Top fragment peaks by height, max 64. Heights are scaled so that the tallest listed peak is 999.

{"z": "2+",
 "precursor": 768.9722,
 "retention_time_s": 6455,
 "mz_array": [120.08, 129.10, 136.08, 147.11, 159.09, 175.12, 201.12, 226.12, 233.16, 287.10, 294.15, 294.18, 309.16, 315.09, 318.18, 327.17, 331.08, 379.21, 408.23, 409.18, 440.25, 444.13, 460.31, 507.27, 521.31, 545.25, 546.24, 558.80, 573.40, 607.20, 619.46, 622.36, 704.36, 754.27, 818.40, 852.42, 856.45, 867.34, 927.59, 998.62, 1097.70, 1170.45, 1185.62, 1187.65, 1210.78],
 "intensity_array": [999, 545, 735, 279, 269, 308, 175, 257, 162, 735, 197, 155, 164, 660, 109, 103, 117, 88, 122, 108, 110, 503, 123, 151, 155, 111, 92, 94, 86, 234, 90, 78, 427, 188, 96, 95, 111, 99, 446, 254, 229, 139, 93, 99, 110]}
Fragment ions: y1 at 147.11, y4 at 460.31, y5 at 573.40, y9 at 927.59, y10 at 998.62, y11 at 1097.70, y12 at 1210.78, b3 at 226.12, b4 at 327.17, b5 at 440.25, y1-H2O at 129.10, b4-H2O at 309.16, b6-H2O at 521.31
Shortlist:
* GPATLVAPASVITIVK (0.99)
Modifications: none | Molecular formula: C71H125N17O20 | Precursor error: +0.8 ppm | Intensity explained: 27% | Protein match: Transcription factor MafF (MAFF, Q9ULX9) | Residues the ladder does not order: G1-A3, P8-V11, T13-V15

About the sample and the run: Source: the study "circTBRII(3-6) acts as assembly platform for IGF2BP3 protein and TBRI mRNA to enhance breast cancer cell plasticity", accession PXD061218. The sample was prepared from Homo sapiens. Experimental condition: strain: MDA-MB-231; material: cell lysate; extract: RNA pull-down with biotinylated antisense probe, on-bead tryptic digest. Enzymatic digestion was performed using trypsin. Acquisition: HCD on Orbitrap Exploris 480.